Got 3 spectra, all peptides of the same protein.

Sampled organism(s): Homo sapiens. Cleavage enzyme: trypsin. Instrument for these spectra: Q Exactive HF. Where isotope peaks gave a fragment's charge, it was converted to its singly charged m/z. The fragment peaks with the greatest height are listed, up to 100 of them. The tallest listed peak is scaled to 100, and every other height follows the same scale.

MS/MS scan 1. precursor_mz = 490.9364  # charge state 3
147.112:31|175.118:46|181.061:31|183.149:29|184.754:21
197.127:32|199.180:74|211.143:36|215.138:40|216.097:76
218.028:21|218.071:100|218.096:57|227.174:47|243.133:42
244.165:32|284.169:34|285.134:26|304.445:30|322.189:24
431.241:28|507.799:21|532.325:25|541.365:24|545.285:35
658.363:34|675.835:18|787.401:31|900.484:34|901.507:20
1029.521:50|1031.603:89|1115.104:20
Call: SQILELELNFHK
Certainty: 0.99
Fragment ions:
ion	m/z
y1+	147.112
b2+	216.097
y2+	284.169
y3+	431.241
y4+	545.285
y5+	658.363
y6+	787.401
y7+	900.484
y8+	1029.521

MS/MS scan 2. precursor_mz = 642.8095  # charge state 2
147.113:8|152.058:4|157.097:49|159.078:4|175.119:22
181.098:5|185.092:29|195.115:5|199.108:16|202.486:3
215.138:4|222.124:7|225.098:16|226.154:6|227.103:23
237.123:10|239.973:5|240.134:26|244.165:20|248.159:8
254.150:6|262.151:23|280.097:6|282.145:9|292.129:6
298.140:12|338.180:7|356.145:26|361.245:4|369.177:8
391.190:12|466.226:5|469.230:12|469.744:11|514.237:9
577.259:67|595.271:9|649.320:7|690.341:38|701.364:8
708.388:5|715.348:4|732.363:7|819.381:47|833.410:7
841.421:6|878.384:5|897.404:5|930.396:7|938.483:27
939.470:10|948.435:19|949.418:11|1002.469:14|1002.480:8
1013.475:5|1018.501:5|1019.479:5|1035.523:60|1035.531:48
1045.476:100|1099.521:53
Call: (-17.03)-QKPEEIGEESR
Certainty: 0.99
Fragment ions:
ion	m/z
y1+	175.119
b2-H2O+	222.124
b2+	240.134
y2+	262.151
b5++	298.140
int PEE	356.145
y3+	391.190
b4+	466.226
int PEEI	469.230
y9-H2O++	514.237
y5+	577.259
b5+	595.271
y6+	690.341
y7+	819.381
y8+	948.435
y9+	1045.476

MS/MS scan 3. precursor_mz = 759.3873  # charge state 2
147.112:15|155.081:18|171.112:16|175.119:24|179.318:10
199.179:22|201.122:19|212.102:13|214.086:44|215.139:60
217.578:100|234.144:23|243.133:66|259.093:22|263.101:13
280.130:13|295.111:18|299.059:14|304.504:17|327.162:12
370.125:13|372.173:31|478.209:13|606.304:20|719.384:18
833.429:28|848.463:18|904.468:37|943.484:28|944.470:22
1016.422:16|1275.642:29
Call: LEEELANLKDESK
Certainty: 0.99
Fragment ions:
ion	m/z
y1+	147.112
a2+	215.139
y2+	234.144
b2+	243.133
int EE	259.093
b3+	372.173
y4+	478.209
y5+	606.304
y6+	719.384
y7+	833.429
y8+	904.468
y11+	1275.642

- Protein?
  Golgin subfamily B member 1 (GOLGB1, Q14789).